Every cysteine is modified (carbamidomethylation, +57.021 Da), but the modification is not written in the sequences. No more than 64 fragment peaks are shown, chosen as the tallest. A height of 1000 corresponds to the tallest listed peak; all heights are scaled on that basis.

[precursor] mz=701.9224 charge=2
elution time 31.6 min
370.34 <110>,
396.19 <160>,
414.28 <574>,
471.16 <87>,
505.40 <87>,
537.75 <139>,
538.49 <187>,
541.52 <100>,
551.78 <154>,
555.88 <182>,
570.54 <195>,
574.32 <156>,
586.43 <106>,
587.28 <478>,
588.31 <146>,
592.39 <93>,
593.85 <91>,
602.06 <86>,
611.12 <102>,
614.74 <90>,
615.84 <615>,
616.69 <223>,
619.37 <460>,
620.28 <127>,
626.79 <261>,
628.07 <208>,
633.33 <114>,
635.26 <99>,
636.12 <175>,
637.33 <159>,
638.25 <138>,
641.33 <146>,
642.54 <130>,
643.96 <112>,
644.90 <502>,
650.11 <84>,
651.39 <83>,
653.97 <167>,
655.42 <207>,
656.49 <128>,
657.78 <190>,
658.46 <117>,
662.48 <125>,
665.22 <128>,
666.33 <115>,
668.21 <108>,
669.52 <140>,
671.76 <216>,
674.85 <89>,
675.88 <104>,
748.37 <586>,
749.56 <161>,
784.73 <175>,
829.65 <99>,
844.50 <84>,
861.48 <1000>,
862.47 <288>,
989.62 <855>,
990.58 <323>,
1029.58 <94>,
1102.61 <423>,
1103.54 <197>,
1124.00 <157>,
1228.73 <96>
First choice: TAKLKLENTTKR
Estimated confidence: near certain
Calculated mass: 1401.8304 Da | Intensity explained: 47% | Protein match: Putative leucine--tRNA ligase, cytoplasmic (lrs1, Q10490) | Position in protein: 15-26 | Termini: one end was not made by the enzyme | Order not shown by the fragments: T9-K11
Fragment ions: 396.19 -> b4-18; 414.28 -> b4; 505.40 -> y4; 615.84 -> y10^2; 619.37 -> y5; 620.28 -> y5 M+1; 651.39 -> y11^2; 655.42 -> b6; 748.37 -> y6; 749.56 -> y6 M+1; 844.50 -> y7-17; 861.48 -> y7; 862.47 -> y7 M+1; 989.62 -> y8; 990.58 -> y8 M+1; 1102.61 -> y9; 1103.54 -> y9 M+1; 1228.73 -> b11

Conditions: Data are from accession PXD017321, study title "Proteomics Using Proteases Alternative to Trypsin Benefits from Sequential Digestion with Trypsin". The sample comes from Schizosaccharomyces pombe OY26. The sample: strain: oy26; material: whole cell lysate; extract: in-gel digest with AspN. The proteins underwent Asp-N digestion. Setup: LTQ Orbitrap Elite, CID. Fragment tolerance: 0.5 m/z.